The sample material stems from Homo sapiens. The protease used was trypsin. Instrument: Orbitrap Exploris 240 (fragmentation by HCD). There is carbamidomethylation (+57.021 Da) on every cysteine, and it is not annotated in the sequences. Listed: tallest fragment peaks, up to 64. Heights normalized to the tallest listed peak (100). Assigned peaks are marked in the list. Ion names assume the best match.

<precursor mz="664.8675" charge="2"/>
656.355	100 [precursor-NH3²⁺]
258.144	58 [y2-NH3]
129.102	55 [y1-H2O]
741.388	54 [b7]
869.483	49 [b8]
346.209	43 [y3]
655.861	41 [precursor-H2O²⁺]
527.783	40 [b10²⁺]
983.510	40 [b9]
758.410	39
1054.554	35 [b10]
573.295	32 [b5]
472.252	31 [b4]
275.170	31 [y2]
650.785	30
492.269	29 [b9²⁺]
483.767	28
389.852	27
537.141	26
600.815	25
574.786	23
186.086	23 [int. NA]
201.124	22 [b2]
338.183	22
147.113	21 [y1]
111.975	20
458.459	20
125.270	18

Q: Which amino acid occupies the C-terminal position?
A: K = lysine.

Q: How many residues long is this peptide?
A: 12 amino acid residues.

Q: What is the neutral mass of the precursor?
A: The m/z less the proton mass (1.00728), all multiplied by 2, is 1327.720 Da.

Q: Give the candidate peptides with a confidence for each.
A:
1) SIRDTPAKNAQK, probability 99%

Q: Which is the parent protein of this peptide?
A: Nucleophosmin (NPM1, P06748), residues 195 to 206.

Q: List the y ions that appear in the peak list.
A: y1, y2 and y3.